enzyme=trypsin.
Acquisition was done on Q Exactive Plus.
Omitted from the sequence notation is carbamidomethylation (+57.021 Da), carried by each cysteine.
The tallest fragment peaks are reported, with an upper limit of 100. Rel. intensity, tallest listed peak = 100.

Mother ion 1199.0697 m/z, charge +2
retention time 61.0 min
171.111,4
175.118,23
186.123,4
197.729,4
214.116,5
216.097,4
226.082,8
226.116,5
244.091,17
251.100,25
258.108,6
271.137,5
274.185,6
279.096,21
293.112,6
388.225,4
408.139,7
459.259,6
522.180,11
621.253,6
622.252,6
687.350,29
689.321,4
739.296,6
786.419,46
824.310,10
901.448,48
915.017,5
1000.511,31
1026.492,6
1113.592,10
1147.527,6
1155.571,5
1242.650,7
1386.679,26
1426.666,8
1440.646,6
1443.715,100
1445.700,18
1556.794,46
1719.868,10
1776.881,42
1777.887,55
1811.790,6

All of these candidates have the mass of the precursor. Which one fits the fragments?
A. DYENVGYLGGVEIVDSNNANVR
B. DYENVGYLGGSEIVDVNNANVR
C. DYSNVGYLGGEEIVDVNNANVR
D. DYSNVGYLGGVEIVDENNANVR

(B)

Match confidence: 99%
Assigned peaks:
mz,ion
171.111,int. LG
175.118,y1
186.123,int. NV-CO
214.116,int. NV
216.097,int. EN-CO
226.082,int. EN-H2O
244.091,int. EN
251.100,a2
271.137,int. NVG
274.185,y2
279.096,b2
293.112,int. YE
388.225,y3
408.139,b3
459.259,y4
522.180,b4
621.253,b5
687.350,y6
786.419,y7
824.310,b7-NH3
901.448,y8
1000.511,y9
1113.592,y10
1242.650,y11
1386.679,y13
1426.666,y14-NH3
1443.715,y14
1556.794,y15
1719.868,y16
1776.881,y17
1777.887,y17+i